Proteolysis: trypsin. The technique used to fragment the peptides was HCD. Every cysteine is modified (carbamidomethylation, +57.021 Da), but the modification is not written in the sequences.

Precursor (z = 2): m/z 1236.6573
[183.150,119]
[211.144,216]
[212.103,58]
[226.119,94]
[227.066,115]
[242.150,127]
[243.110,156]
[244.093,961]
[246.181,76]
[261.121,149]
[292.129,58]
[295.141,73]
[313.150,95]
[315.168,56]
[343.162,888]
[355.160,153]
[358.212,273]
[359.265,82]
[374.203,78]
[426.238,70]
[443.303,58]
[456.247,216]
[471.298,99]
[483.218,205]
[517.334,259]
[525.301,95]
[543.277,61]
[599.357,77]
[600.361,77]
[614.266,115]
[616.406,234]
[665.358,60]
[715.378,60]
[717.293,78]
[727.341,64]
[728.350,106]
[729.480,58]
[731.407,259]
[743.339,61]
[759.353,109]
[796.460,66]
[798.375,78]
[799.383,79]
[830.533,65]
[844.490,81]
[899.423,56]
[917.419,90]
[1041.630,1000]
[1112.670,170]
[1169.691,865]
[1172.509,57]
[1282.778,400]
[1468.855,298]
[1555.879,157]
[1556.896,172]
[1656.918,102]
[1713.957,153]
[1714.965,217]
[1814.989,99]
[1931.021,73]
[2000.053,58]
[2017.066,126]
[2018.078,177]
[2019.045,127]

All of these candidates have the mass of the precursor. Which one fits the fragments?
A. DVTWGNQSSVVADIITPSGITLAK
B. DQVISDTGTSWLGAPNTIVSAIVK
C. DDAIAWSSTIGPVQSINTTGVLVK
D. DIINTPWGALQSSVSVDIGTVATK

B.

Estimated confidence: near certain, 99%
Ions assigned:
212.10: internal-PN
226.12: internal-GAP
227.07: b2-NH3
242.15: internal-LGA
244.09: b2
246.18: y2
295.14: internal-PNT-H2O
313.15: internal-PNT
315.17: a3
343.16: b3
359.27: y3
426.24: internal-PNTI
456.25: b4
517.33: y5
525.30: internal-PNTIV
543.28: b5
616.41: y6
729.48: y7
759.35: b7
830.53: y8
917.42: b9
1041.63: y10
1112.67: y11
1169.69: y12
1282.78: y13
1468.86: y14
1555.88: y15
1656.92: y16
1713.96: y17
1714.97: y17+i
1814.99: y18
2000.05: y20-NH3
2017.07: y20
2018.08: y20+i